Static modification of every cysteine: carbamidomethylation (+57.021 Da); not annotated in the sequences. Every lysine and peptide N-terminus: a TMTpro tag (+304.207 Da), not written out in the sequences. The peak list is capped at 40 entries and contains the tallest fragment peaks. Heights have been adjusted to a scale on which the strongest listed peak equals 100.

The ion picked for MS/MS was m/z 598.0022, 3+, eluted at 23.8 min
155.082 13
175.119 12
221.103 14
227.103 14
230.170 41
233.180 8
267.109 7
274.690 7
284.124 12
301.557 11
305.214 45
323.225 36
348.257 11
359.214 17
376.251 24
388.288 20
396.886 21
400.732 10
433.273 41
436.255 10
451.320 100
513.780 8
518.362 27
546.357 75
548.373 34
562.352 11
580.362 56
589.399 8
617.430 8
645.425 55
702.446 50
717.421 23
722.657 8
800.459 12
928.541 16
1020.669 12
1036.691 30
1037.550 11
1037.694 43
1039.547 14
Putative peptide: AGLVGPEM[Oxidation]HEK (near certain, 99%)
PTMs: oxidation on M8
Monoisotopic mass: 1790.9846 Da
Mass error: +0.1 ppm
Bonds covered: 9 of 10
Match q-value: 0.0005
Residues the ladder does not order: P6-E7
Fragment assignments: 155.082 GP internal, 227.103 PE internal, 267.109 HE internal, 284.124 GPE internal, 305.214 tag ion, 348.257 a1+, 359.214 y3++, 376.251 b1+, 433.273 b2+, 451.320 y1+, 518.362 a3+, 546.357 b3+, 562.352 y2-H2O+, 580.362 y2+, 617.430 a4+, 645.425 b4+, 702.446 b5+, 717.421 y3+, 800.459 y4-CH4SO+, 928.541 b7+

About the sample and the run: The specimen is from Rattus norvegicus. Recorded for this sample: material: whole brain. Proteins were proteolysed with trypsin. Fragmentation: HCD; instrument: Orbitrap Fusion.